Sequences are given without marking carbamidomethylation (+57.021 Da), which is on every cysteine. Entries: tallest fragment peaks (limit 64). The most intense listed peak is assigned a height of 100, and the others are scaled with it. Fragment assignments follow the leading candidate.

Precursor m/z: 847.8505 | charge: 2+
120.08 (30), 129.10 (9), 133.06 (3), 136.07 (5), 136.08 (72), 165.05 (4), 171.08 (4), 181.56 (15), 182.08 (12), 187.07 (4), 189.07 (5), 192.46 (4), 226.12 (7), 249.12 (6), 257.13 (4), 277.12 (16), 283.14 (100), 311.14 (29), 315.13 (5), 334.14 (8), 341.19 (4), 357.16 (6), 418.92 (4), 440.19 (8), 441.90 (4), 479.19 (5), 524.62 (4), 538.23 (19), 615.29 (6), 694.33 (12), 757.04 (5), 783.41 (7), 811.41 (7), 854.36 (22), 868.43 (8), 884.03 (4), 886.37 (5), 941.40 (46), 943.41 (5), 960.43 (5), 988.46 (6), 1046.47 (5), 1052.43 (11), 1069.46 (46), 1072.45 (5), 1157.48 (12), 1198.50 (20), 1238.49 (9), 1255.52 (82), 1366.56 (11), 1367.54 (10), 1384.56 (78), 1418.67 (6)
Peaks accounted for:
  120.08 imm F
  136.08 imm Y
  182.08 y1
  187.07 int EG
  189.07 int GM
  226.12 int PAG
  249.12 int FE-CO
  277.12 int FE
  283.14 a2
  311.14 b2
  315.13 int GEQ
  334.14 int FEG
  357.16 int PAGM
  440.19 b3
  479.19 b4-H2O
  538.23 y5
  694.33 y6
  854.36 y7
  941.40 y8
  1052.43 y9-NH3
  1069.46 y9
  1157.48 b9
  1198.50 y10
  1238.49 y11-NH3
  1255.52 y11
  1366.56 y12-H2O
  1367.54 y12-NH3
  1384.56 y12
Possible identities:
- YFEGEQSCRPAGMY, probability 0.99
Modifications: only the fixed ones; Explained intensity: 83%; Protein match: Ras-specific guanine nucleotide-releasing factor 2 (RASGRF2, O14827); Residues: 53-66; Protein's organism: Homo sapiens

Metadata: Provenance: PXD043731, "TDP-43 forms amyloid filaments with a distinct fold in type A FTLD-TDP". Taxonomy: Homo sapiens. The peptides result from digestion with chymotrypsin. Tandem mass spectra were obtained on Orbitrap Eclipse by means of HCD fragmentation.